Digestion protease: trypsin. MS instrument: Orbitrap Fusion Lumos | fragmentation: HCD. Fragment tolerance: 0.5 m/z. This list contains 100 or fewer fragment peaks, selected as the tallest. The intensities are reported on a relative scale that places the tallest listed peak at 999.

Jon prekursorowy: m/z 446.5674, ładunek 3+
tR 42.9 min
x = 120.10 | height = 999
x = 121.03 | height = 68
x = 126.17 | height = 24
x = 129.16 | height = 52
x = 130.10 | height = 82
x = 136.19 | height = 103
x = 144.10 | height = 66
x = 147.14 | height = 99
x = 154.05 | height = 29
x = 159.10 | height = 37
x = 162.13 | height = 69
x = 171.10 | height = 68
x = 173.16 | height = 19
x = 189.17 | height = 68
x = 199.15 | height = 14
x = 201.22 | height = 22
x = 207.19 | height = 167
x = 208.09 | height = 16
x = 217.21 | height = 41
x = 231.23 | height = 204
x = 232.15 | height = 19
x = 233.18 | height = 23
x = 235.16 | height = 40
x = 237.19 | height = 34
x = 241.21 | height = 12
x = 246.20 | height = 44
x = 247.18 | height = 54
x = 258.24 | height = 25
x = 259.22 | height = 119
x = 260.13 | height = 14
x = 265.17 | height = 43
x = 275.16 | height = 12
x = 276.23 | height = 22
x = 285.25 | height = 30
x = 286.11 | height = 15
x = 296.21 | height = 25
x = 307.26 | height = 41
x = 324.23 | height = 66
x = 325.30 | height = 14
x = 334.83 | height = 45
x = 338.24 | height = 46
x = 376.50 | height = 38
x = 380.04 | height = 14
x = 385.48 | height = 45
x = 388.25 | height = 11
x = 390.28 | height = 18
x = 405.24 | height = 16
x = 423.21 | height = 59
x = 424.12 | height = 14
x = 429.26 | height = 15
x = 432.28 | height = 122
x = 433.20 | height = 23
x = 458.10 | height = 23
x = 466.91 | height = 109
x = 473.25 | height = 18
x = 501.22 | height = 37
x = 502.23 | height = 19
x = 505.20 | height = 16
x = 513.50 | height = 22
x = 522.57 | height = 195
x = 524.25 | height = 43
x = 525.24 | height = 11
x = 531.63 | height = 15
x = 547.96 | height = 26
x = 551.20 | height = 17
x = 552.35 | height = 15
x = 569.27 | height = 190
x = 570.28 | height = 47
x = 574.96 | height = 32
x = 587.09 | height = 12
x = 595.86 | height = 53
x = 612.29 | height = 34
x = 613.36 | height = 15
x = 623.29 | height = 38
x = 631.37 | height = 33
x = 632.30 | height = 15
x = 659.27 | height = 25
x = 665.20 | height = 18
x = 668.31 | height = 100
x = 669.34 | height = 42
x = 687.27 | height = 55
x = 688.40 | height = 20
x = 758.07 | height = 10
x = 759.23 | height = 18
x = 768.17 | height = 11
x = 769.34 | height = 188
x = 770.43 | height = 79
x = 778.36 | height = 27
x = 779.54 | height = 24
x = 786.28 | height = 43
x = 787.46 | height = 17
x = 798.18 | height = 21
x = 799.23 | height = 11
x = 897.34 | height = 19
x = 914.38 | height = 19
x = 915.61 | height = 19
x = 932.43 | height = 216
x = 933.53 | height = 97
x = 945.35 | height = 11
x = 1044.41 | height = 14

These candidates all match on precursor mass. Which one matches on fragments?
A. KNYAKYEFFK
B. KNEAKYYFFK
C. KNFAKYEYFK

The answer is KNYAKYEFFK, option A. For the b and y ions, the match counts are 11 for A, 7 for B and 8 for C.

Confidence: probable
Identified fragments:
| m/z | ion |
|---|---|
| 147.14 | y1 |
| 932.43 | y7 |
| 466.91 | y7++ |
| 522.57 | b8++ |
| 130.10 | y1-NH3 |
| 120.10 | immonium F |
| 136.19 | immonium Y |
| 933.53 | y7 M+1 |